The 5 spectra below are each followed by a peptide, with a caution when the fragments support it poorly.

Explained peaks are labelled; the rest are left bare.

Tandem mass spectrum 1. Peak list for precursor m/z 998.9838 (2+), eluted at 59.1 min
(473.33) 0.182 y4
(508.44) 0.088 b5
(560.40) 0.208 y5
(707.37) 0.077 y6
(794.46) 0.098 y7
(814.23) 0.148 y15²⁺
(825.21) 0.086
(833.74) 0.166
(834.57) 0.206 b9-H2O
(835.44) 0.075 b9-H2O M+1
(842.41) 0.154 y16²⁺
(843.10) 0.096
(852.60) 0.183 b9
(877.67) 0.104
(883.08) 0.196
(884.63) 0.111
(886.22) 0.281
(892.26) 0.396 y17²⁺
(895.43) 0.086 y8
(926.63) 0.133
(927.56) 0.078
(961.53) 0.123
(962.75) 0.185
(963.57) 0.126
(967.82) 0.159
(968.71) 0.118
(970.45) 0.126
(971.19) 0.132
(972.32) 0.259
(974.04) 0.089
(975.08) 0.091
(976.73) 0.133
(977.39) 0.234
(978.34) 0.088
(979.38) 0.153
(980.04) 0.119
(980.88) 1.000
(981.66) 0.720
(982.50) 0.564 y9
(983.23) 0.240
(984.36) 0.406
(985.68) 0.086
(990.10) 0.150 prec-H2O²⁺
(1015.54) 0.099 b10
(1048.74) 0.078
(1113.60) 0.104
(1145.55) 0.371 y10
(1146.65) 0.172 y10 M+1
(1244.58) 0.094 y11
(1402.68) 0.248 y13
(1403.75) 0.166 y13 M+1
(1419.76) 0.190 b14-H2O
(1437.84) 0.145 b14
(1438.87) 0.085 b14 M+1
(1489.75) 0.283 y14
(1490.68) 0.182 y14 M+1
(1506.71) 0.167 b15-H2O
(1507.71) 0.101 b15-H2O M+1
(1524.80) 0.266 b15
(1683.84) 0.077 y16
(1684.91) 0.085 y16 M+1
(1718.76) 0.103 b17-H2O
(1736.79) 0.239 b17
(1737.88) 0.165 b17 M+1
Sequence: TLVGHSGTVYSTSFSPDNK, probability 0.99
PTMs: none | Calculated monoisotopic mass: 1995.9538 Da | Protein: SAGA complex/transcription factor TFIID complex subunit TAF5 (TAF5, P38129) | Position in protein: 520-538

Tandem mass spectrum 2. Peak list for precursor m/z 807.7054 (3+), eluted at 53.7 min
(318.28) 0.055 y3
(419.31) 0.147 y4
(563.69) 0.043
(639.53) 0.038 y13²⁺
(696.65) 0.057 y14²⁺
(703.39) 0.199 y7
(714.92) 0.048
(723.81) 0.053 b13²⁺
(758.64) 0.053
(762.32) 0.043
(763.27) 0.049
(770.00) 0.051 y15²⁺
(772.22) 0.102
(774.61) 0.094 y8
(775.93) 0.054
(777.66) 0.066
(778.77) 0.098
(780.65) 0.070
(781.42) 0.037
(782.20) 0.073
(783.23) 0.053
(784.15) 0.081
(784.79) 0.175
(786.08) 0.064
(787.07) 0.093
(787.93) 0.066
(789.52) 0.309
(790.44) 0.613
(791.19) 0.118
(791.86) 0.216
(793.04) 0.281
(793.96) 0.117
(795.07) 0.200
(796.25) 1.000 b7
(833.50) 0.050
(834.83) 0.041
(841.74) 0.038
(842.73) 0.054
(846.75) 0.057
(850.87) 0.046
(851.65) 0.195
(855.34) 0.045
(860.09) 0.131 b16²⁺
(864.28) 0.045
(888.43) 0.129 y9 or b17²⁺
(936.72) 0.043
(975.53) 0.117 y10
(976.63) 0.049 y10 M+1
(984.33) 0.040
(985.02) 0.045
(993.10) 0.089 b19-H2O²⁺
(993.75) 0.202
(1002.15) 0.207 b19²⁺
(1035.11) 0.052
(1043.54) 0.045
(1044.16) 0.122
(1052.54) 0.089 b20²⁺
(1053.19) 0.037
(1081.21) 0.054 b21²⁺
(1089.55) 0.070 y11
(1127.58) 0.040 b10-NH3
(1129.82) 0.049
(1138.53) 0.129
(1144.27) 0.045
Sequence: QHNSIDTSFNSTNSNAGNITGNK, probability 0.99
PTMs: none | Calculated monoisotopic mass: 2420.0953 Da | Protein: Phosphopantothenoylcysteine decarboxylase subunit VHS3 (VHS3, Q08438) | Position in protein: 348-370

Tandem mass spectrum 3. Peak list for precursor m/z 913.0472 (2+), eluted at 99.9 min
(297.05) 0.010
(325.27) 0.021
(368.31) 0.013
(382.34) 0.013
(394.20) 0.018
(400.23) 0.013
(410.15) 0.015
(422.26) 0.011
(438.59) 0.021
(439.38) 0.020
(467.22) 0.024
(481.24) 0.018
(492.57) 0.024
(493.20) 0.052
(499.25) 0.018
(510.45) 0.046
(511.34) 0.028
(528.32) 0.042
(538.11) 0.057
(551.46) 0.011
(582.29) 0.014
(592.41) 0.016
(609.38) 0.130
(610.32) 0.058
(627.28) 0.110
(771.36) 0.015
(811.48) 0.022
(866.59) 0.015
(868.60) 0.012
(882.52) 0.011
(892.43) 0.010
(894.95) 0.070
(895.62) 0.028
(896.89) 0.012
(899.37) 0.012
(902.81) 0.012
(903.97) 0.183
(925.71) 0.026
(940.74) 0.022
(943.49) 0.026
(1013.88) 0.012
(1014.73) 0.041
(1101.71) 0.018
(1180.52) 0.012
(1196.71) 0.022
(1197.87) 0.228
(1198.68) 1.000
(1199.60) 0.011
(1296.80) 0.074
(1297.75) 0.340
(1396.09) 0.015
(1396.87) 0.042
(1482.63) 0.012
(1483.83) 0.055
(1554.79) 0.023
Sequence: unidentified

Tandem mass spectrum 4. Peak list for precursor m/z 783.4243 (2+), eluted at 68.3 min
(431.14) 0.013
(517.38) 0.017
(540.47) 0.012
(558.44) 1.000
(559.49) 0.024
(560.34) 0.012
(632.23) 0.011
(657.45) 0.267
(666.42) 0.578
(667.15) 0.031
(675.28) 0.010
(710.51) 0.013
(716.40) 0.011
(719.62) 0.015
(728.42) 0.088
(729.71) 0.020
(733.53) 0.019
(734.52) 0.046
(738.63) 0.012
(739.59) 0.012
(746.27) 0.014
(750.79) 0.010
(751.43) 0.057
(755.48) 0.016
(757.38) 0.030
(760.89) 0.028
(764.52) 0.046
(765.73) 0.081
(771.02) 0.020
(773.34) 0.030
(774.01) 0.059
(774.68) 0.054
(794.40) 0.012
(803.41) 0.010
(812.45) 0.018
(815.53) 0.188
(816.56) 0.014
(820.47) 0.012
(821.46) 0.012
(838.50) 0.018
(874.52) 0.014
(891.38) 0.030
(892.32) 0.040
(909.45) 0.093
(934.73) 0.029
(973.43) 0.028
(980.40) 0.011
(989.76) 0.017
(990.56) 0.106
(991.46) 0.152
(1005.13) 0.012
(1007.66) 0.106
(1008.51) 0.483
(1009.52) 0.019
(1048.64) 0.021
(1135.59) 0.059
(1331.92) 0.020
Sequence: no confident match

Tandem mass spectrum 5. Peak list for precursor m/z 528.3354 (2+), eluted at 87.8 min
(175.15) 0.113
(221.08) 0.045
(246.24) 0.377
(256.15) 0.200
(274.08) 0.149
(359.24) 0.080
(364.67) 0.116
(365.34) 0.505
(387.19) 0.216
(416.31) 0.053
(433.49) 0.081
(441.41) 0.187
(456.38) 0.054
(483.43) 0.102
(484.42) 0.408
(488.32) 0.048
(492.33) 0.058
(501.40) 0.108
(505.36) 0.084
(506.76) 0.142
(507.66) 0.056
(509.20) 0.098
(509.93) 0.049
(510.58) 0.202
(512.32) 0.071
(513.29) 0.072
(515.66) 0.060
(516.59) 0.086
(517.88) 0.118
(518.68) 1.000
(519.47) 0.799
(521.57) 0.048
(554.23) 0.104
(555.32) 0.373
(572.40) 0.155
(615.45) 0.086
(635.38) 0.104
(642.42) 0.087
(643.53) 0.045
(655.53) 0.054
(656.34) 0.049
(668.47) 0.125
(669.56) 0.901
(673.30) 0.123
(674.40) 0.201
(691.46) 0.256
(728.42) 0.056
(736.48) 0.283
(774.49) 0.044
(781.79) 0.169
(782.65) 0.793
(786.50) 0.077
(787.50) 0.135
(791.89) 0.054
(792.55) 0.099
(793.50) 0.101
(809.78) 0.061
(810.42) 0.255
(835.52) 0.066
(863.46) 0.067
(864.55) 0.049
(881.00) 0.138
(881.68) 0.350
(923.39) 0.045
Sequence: none found

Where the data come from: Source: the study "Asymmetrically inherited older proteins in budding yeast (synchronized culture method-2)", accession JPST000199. Sample species: Saccharomyces cerevisiae. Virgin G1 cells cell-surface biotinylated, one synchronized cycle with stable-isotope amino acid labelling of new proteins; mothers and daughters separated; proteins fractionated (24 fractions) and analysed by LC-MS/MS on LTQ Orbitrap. Protein cleavage by trypsin. The instrument used was LTQ Orbitrap. Expect fragment mass errors of up to 0.5 m/z.